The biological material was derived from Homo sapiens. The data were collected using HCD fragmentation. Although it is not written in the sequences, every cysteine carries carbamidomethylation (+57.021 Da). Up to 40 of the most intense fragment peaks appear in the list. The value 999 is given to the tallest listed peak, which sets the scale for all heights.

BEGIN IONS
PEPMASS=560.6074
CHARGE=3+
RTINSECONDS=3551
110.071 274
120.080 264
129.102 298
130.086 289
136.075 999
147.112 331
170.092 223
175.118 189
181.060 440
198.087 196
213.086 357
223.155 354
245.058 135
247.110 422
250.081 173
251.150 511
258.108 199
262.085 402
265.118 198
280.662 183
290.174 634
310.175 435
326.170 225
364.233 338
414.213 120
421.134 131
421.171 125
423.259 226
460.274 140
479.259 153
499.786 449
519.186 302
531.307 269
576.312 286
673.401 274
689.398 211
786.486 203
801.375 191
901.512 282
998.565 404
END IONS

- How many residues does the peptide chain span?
  It contains 13 residues.

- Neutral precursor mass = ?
  The m/z less the proton mass (1.00728), all multiplied by 3, is 1678.800 Da.

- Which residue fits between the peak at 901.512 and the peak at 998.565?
  It works out to 97.053, which fits proline (P) (residue mass 97.053).

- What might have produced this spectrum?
  NM[Oxidation]QEYPDLIHIYK
Confidence in the match: almost certain
Also possible: none close

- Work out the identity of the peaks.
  {"y1": 147.112, "y2": 310.175, "y3": 423.259, "y4^2+": 280.662, "y5": 673.401, "y6": 786.486, "y7": 901.512, "y8": 998.565, "y8^2+": 499.786, "b2": 262.085, "b4": 519.186, "y1-H2O": 129.102, "y1-NH3": 130.086, "b2-CH4SO": 198.087, "b2-NH3": 245.058, "internal PD": 213.086, "internal IH-CO": 223.155, "internal IH": 251.150, "internal QE": 258.108, "internal PDL": 326.170, "internal LIH": 364.233, "internal HIY": 414.213, "internal QEY": 421.171, "internal DLIH": 479.259, "internal PDLIH": 576.312, "internal PDLIHI": 689.398, "Imm-H": 110.071, "Imm-Y": 136.075}

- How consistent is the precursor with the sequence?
  From the calculated m/z, 560.6081, an error of -1.3 ppm follows.

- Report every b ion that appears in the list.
  b2 and b4.

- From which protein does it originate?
  Nuclear autoantigen Sp-100 (SP100, P23497), residues 130 to 142; number of other genes with the same peptide: 1.